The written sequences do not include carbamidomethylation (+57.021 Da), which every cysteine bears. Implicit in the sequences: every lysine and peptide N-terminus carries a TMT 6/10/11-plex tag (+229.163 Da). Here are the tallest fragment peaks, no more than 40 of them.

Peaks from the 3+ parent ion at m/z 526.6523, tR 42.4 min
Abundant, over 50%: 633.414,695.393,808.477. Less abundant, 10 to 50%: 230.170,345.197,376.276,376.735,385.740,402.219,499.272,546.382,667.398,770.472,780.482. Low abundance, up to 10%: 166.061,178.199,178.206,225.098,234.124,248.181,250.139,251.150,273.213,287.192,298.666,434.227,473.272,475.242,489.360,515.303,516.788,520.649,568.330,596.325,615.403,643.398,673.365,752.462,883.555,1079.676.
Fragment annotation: 376.276 (y1) | 489.360 (y2) | 546.382 (y3) | 633.414 (y4) | 770.472 (y5) | 385.740 (y5++) | 883.555 (y6) | 1079.676 (y8) | 345.197 (b1) | 402.219 (b2) | 499.272 (b3) | 596.325 (b4) | 695.393 (b5) | 808.477 (b6) | 473.272 (b7++) | 516.788 (b8++) | 615.403 (y4-H2O) | 752.462 (y5-H2O) | 376.735 (y5-H2O++) | 568.330 (a4) | 667.398 (a5) | 780.482 (a6) | 520.649 (parent-H2O+++) | 225.098 (HS internal) | 251.150 (IH internal) | 230.170 (tag ion)
Peptide matches:
1) N[Deamidated]GPPVIHSGIK, 99%
Mods: deamidation on N1
Formula: C66[13C]8H122N16[15N]2O19
Monoisotopic mass: 1576.9343 Da
Precursor error: +0.5 ppm
Backbone bonds with an ion: 10 of 10
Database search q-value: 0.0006
Organism: Mus musculus
Neutral mass: 1576.935 Da

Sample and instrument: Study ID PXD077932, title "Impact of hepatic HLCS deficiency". The sample was obtained from Mus musculus. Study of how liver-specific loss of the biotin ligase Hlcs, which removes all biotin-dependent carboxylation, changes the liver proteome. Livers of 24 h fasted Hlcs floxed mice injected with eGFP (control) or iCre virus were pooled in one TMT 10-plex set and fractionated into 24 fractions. Experimental condition: run type: fraction series; material: liver; genotype: Hlcs floxed; time: 24 h fasted; tmt mix: eGFP-injected control and iCre-injected Hlcs liver knockout; fraction: 4. Proteolytic enzyme: trypsin. Instrument: Orbitrap Fusion Lumos; fragmentation: HCD.